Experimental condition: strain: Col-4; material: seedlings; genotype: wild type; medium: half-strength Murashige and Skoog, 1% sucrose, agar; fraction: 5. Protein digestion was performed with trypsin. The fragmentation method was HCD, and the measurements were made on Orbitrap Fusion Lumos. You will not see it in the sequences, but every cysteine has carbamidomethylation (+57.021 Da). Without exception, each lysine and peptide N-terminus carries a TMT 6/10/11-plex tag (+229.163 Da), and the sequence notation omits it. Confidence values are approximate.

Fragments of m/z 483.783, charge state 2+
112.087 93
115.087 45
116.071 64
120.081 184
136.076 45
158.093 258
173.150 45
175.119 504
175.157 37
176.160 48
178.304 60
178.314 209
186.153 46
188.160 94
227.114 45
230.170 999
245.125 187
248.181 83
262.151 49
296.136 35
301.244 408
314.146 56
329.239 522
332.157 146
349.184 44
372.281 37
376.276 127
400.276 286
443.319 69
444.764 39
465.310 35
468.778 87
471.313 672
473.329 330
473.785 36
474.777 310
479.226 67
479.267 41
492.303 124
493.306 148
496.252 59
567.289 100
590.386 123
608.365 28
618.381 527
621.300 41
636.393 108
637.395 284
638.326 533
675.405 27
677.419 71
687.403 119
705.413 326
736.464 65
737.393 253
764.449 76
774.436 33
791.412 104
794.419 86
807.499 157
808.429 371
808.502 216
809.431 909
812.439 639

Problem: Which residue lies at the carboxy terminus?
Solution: Arginine, written R.

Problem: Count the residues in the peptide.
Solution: Its length is 7 residues.

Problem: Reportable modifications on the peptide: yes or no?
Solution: None.

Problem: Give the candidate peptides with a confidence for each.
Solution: VAAFSSR
Posterior probability: 0.99

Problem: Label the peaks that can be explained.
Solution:
230.170 → intact tag
471.313 → b(3)
638.326 → y(6)
618.381 → b(4)
329.239 → b(1)
175.119 → y(1)
301.244 → a(1)
705.413 → b(5)
474.777 → precursor-H2O++
400.276 → b(2)
158.093 → y(1)-NH3
245.125 → y(2)-NH3
120.081 → imm F
332.157 → y(3)-NH3
590.386 → a(4)
687.403 → b(5)-H2O
567.289 → y(5)
112.087 → imm R-NH3
677.419 → a(5)
443.319 → a(3)
479.226 → y(4)-NH3
496.252 → y(4)
262.151 → y(2)
349.184 → y(3)
621.300 → y(6)-NH3
372.281 → a(2)
774.436 → b(6)-H2O

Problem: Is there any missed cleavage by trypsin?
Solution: No, none.

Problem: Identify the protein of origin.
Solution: Subtilisin-like protease SBT3.15 (SBT3.15, F4JJL8), residues 495 to 501 (shared; other genes: 20).

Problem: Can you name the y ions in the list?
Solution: y1, y2, y3, y4, y5 and y6.